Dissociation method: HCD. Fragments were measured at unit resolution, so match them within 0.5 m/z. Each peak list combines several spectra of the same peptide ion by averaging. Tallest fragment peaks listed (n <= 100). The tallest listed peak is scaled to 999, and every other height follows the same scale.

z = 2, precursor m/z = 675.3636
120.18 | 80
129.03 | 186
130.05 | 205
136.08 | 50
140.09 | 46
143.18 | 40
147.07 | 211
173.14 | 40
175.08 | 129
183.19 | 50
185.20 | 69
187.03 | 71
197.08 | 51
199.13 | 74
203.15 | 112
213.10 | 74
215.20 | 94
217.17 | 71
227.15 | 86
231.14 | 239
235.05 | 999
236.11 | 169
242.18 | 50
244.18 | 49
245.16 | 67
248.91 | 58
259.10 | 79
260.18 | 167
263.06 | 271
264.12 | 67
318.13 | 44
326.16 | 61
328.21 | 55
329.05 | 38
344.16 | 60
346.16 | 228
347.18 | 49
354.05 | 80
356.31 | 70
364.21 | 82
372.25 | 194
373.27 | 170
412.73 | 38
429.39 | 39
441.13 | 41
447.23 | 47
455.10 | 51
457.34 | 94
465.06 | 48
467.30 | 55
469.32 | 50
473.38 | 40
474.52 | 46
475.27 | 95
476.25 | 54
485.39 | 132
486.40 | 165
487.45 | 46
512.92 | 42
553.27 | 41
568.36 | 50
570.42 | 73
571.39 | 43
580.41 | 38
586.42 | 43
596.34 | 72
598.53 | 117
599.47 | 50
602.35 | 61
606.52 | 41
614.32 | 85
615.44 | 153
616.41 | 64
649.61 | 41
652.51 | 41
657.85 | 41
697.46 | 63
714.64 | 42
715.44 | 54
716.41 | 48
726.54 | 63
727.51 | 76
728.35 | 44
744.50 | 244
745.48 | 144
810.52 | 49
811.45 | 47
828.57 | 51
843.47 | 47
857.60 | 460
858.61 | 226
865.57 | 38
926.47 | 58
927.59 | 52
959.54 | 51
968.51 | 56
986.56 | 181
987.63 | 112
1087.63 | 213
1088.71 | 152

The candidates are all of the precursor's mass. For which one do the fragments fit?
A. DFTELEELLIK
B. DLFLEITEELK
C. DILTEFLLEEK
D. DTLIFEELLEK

A, i.e. DFTELEELLIK.

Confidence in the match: 0.99
Fragment assignments: 120.18 = F immonium, 129.03 = y1-H2O, 130.05 = y1-NH3, 147.07 = y1, 235.05 = a2, 242.18 = y2-H2O, 245.16 = b2-H2O, 260.18 = y2, 263.06 = b2, 346.16 = b3-H2O, 356.31 = y3-NH3, 364.21 = b3, 373.27 = y3, 469.32 = y4-NH3, 475.27 = b4-H2O, 486.40 = y4, 487.45 = y4 M+1, 615.44 = y5, 616.41 = y5 M+1, 744.50 = y6, 745.48 = y6 M+1, 857.60 = y7, 858.61 = y7 M+1, 986.56 = y8, 987.63 = y8 M+1, 1087.63 = y9, 1088.71 = y9 M+1